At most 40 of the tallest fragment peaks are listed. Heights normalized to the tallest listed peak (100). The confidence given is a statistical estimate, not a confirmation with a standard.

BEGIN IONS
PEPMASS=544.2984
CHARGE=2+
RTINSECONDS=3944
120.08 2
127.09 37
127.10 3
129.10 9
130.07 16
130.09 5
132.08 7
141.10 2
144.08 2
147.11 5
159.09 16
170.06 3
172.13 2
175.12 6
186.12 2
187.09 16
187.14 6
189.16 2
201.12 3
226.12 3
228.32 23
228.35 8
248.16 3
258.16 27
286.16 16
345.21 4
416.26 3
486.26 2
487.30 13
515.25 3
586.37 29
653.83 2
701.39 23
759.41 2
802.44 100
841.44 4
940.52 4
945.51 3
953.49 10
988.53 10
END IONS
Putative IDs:
  VWTDVAQIR [0.99]
Chemical formula: C49H78N14O14
Theoretical neutral mass: 1086.5822 Da
Explained intensity: 56%
Cleavages seen: 7 of 8
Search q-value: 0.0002
Species: Kingella kingae
Order not shown by the fragments: Q7-I8
Assigned peaks: 175.12 [y1], 416.26 [y3], 487.30 [y4], 586.37 [y5], 701.39 [y6], 802.44 [y7], 988.53 [y8], 286.16 [b2], 258.16 [a2], 159.09 [W immonium]

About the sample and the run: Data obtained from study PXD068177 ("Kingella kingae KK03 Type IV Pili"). Organism(s): Kingella kingae PYKK081. Pili sheared from plate-grown bacteria, ultracentrifuged and ammonium sulfate precipitated; PreOmics iST in-solution LysC/trypsin digestion; nano UPLC on Orbitrap Exploris 480, data-dependent acquisition; MaxQuant search. Proteolysis: trypsin. Mass spectrometer: Orbitrap Exploris 480.